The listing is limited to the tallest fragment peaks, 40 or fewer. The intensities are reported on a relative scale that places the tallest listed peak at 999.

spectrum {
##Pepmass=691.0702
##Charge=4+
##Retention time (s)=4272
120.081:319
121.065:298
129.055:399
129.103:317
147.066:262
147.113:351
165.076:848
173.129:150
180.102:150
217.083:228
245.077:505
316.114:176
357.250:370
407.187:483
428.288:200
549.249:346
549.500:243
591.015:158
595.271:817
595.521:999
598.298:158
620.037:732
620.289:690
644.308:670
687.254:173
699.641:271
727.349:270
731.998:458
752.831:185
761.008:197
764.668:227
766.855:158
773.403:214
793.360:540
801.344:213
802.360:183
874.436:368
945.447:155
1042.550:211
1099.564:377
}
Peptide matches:
#1 [+42.0106]-NKVPSPHETKPDEDAEAFENHAEK	probable, 90%
Matched intensity: 45%; Species: Homo sapiens; Measured neutral mass: 2760.252 Da
Peaks accounted for: 595.521 -> y21 4+ isotope | 595.271 -> y21 4+ | 620.037 -> y22 4+ | 620.289 -> y22 4+ isotope | 793.360 -> y21 3+ | 731.998 -> y19 3+ | 147.113 -> y1 | 120.081 -> Imm-F | 129.103 -> y1-H2O | 699.641 -> y18 3+ | 801.344 -> y14 2+ | 761.008 -> y20 3+ | 316.114 -> internal-EDA | 598.298 -> y5 | 945.447 -> y8

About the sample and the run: The origin of the sample is Homo sapiens. Recorded for this sample: material: colorectal tissue, microdissected cells (FFPE); clinical group: adenoma. These are HCD spectra.